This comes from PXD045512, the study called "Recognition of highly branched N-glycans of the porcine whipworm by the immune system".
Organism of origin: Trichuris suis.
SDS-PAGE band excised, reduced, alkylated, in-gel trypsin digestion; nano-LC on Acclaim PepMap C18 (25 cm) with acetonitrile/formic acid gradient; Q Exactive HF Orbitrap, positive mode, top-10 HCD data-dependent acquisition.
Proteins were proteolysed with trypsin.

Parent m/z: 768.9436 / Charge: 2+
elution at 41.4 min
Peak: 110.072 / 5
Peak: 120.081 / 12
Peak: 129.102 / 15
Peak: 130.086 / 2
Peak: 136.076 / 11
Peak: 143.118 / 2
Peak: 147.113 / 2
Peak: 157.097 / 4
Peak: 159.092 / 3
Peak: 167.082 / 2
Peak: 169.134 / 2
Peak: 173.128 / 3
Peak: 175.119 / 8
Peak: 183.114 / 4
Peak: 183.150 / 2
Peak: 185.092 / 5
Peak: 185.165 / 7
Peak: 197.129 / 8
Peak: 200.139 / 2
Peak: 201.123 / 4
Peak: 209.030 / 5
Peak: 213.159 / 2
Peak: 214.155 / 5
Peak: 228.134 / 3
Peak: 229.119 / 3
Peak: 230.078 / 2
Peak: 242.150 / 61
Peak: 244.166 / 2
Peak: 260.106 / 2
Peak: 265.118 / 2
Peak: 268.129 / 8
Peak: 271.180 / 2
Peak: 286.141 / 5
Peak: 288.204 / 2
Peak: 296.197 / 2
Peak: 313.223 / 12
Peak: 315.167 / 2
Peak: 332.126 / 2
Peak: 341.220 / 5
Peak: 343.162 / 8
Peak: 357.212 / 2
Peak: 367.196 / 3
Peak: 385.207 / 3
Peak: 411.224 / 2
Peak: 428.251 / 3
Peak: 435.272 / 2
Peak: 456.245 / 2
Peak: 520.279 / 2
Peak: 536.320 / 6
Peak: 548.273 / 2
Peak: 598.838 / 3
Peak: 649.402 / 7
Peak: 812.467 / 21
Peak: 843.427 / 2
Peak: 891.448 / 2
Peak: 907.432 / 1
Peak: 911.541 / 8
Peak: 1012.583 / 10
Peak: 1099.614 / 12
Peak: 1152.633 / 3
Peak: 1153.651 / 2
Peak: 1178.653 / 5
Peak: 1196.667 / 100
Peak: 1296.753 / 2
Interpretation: AGLVPSTVYLTFLR (prob. 0.99)
Modifications: none | Chemical formula: C73H117N17O19 | Monoisotopic mass: 1535.8712 Da | Precursor mass error: +1.0 ppm | Share of listed intensity explained: 79% | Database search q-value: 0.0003 | Residues whose order the peaks leave open: A1-L3
Ions assigned: F immonium = 120.081; Y immonium = 136.076; internal PS-CO = 157.097; internal PS-H2O = 167.082; internal VP-CO = 169.134; internal TV-CO = 173.128; y1 = 175.119; internal TV-H2O = 183.114; internal PS = 185.092; internal LV-CO = 185.165; internal VP = 197.129; internal TV = 201.123; internal LV = 213.159; a3 = 214.155; b3 = 242.150; internal PST-H2O = 268.129; y2-NH3 = 271.180; internal PST = 286.141; y2 = 288.204; a4 = 313.223; b4 = 341.220; internal VPST = 385.207; y3 = 435.272; y4 = 536.320; internal PSTVY = 548.273; y10(2+) = 598.838; y5 = 649.402; y6 = 812.467; y7 = 911.541; y8 = 1012.583; y9 = 1099.614; y10-H2O = 1178.653; y10 = 1196.667